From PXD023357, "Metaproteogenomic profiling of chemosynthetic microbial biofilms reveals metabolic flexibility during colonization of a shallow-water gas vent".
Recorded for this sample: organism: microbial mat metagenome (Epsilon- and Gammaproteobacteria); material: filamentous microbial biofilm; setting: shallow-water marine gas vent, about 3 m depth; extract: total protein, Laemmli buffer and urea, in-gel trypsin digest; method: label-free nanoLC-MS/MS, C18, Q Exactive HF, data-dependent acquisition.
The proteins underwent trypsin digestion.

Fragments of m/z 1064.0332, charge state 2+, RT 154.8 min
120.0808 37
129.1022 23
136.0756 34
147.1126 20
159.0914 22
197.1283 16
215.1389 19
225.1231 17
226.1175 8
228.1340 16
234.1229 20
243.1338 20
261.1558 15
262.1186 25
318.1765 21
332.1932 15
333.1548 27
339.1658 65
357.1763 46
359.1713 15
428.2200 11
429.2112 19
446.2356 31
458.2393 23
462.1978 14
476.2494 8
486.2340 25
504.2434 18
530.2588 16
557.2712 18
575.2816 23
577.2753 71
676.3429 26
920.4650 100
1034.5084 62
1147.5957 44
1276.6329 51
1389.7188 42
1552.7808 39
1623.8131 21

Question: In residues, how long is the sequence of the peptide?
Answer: It has 18 residues.

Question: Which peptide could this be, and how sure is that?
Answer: ELNFAYLEINPFVMQGNK, probability 99%

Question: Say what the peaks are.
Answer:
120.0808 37 imm F
129.1022 23 y1-H2O
136.0756 34 imm Y
147.1126 20 y1
159.0914 22 unassigned
197.1283 16 unassigned
215.1389 19 a2
225.1231 17 b2-H2O
226.1175 8 unassigned
228.1340 16 int(LN)
234.1229 20 int(NF-CO)
243.1338 20 b2
261.1558 15 y2
262.1186 25 int(NF)
318.1765 21 y3
332.1932 15 unassigned
333.1548 27 int(NFA)
339.1658 65 b3-H2O
357.1763 46 b3
359.1713 15 int(NPF)
428.2200 11 unassigned
429.2112 19 y4-NH3
446.2356 31 y4
458.2393 23 int(NPFV)
462.1978 14 unassigned
476.2494 8 a4
486.2340 25 b4-H2O
504.2434 18 b4
530.2588 16 unassigned
557.2712 18 b5-H2O
575.2816 23 b5
577.2753 71 y5
676.3429 26 y6
920.4650 100 y8
1034.5084 62 y9
1147.5957 44 y10
1276.6329 51 y11
1389.7188 42 y12
1552.7808 39 y13
1623.8131 21 y14